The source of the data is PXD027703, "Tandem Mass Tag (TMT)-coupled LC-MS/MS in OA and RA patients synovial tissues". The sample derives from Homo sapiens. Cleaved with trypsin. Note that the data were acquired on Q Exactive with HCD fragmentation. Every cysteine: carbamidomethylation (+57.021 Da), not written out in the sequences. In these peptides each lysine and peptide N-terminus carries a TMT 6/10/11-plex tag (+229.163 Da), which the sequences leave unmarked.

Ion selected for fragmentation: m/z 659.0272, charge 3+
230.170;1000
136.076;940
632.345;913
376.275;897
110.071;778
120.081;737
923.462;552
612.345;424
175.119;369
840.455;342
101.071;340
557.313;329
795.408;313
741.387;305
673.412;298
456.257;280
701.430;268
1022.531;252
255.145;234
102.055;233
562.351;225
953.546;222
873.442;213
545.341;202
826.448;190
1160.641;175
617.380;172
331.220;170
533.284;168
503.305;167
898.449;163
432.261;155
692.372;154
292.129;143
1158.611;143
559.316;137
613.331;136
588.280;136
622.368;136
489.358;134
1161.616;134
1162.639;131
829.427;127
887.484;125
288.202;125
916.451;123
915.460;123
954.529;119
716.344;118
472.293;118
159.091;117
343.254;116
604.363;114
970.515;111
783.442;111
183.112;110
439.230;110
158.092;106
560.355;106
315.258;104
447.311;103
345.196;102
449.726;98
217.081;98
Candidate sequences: {"TTAEYQVLVEGVPSPR": 0.99}
Chemical formula: C85[13C]4H144N21[15N]O28
Theoretical neutral mass: 1974.0625 Da
Mass error: -1.4 ppm
Intensity explained: 47%
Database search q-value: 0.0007
From protein: Platelet endothelial cell adhesion molecule (PECAM1, P16284)
Taxon: Homo sapiens
Peaks accounted for: y_1 +R at 175.119, y_4 +PSP at 456.257, y_6 +GV at 612.345, y_7 +E at 741.387, y_8 +V at 840.455, y_9 +L at 953.546, b_1 +T at 331.220, b_2 +T at 432.261, b_3 +A at 503.305, b_4 +E at 632.345, b_5 +Y at 795.408, b_6 +Q at 923.462, b_7 +V at 1022.531, y_1-NH3 at 158.092, y_2-NH3 at 255.145, y_4-NH3 at 439.230, immonium Q at 101.071, immonium E at 102.055, immonium Y at 136.076, whole tag at 230.170